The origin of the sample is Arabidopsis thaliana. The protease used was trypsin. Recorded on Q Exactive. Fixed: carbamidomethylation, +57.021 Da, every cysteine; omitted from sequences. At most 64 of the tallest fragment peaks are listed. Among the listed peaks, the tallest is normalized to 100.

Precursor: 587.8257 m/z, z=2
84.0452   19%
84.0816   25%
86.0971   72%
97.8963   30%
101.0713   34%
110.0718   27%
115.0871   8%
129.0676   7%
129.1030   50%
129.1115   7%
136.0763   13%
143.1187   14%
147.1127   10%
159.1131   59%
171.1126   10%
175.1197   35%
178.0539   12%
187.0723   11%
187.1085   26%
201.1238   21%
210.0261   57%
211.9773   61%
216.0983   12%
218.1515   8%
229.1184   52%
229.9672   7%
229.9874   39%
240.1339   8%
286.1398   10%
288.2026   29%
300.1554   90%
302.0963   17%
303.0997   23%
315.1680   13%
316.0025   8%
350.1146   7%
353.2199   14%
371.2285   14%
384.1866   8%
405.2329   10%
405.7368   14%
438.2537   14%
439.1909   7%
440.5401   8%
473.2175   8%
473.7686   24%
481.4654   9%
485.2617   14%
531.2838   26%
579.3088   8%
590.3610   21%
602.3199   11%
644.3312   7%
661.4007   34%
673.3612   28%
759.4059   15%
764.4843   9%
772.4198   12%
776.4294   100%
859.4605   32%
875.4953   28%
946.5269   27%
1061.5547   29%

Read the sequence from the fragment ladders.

The precursor, m/z 587.8257 with charge state 2+, has neutral mass 1173.637 Da.

The y ions, taken from the C-terminus, build up from water plus a proton (19.018):
y1 175.1197: +156.1019 = R
y? 590.3610: +415.2413 = a gap (residues unknown)
y? 661.4007: +71.0397 = A
y? 776.4294: +115.0287 = D
y? 875.4953: +99.0659 = V
y? 946.5269: +71.0316 = A
y? 1061.5547: +115.0278 = D
Last y ion to MH+: 113.09 = L/I

b-ion ladder, read starting at the N-terminus, from a single proton (1.007):
b2 229.1184: +228.1111 = a mass that would fit D + L/I, or E + V, or M + P
b3 300.1554: +71.0370 = A

Combined: LDAVDA<415.2413>R. These steps give only the mass of each gap. L = Leu or Ile.

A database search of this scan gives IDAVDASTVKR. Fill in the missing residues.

415.2413: STVK, 415.243 by calculation
Peptide mass: 1173.635 Da (calculated).

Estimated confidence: firm
Explained peaks:
ion	m/z
y1	175.12
y5	590.36
y6	661.40
y7	776.43
y8	875.50
y8++	438.25
y9	946.53
y9++	473.77
y10	1061.55
y10++	531.28
b2	229.12
b3	300.16
y7-NH3	759.41
a2	201.12
prec-NH3++	579.31
internal AV-CO	143.12
internal AV	171.11
internal DA	187.07
internal DAV	286.14
imm K-NH3	84.08
imm L/I	86.10